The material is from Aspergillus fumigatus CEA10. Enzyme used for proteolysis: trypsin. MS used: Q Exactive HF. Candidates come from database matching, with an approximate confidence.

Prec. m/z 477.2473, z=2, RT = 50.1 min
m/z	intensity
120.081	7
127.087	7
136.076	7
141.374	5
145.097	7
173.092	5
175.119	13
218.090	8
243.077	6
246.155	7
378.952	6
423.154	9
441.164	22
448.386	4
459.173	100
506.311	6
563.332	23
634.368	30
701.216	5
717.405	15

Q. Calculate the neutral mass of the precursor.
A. 952.480 Da, i.e. (m/z − 1.00728) × 2.

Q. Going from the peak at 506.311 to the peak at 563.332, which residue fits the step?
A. Between the peaks lies a gap of 57.021, matching glycine (G), for which the residue mass is 57.021.

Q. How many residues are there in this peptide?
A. Number of residues: 9.

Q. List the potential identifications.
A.
1. ATM(+15.99)AGFLAR: secure, 99%

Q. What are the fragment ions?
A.
175.12 → y1
246.16 → y2
506.31 → y4
563.33 → y5
634.37 → y6
173.09 → b2
717.41 → y7-CH4SO
145.10 → a2
120.08 → imm F